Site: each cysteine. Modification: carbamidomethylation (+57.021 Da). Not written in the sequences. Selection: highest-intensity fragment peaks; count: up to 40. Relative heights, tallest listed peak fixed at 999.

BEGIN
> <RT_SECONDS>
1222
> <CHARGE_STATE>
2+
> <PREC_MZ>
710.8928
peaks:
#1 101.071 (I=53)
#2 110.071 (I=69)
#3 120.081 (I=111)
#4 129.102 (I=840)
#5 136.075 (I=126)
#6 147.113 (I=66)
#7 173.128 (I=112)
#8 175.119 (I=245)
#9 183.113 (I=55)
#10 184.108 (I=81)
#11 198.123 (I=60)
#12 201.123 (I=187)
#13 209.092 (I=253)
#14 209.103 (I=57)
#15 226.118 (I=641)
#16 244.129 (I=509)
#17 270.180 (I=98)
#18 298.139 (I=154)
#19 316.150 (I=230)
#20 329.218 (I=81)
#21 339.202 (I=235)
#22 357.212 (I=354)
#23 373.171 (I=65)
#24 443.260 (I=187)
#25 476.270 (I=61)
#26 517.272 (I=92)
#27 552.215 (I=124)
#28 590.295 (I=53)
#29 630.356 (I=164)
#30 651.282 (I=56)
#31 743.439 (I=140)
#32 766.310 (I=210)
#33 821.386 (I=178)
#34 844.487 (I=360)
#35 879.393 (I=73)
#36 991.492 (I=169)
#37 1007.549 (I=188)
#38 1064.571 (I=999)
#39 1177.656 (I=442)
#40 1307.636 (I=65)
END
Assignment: DKIGYTILNVER
Certainty: almost certain, 99%
Mods: none | Formula: C63H105N17O20 | Organism: Acetivibrio thermocellus | Precursor neutral mass: 1419.771 Da | Order not shown by the fragments: D1-K2, N9-E11
Assignments: 1064.57: y9+, 226.12: b2-H2O+, 244.13: b2+, 1177.66: y10+, 844.49: y7+, 357.21: b3+, 175.12: y1+, 339.20: b3-H2O+, 1007.55: y8+, 630.36: y5+, 743.44: y6+, 136.08: immonium Y, 517.27: y4+, 329.22: a3+

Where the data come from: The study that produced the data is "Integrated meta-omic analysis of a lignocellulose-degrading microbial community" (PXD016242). The sample: organism: SEM1b microbial consortium (Ruminiclostridium thermocellum, Coprothermobacter proteolyticus, Methanothermobacter thermautotrophicus and others); material: cells from culture; medium: spruce cellulose medium; time: 18 h. Digestion: trypsin. Spectra from Q Exactive, fragmentation method HCD.